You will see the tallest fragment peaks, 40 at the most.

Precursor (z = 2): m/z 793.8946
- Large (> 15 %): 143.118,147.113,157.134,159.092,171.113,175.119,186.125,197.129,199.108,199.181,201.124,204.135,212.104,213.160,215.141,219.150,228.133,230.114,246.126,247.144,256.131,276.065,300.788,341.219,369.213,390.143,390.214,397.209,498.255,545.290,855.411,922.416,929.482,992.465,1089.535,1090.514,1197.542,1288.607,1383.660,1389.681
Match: TPGLEPHGFNFWGK
Confidence: firm, 99%
Precursor mass error: +4.3 ppm; Bonds covered: 9 of 13; Organism: Rattus norvegicus
Labelled peaks:
147.113,y1
159.092,imm. W
171.113,a2
186.125,y2-H2O
199.108,b2
204.135,y2
228.133,a3
256.131,b3
341.219,a4
369.213,b4
390.214,y3
397.209,internal PGLE
498.255,b5
855.411,y7
992.465,y8
1089.535,y9
1383.660,b12

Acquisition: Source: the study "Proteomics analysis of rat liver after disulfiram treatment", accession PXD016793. Source species: Rattus norvegicus. Sample conditions: strain: Sprague-Dawley; material: liver; treatment: disulfiram; dose: 100 mg/kg body weight; medium: standard diet; time: 12 weeks. The digesting enzyme was trypsin. Acquisition details: instrument Q Exactive, fragmentation HCD.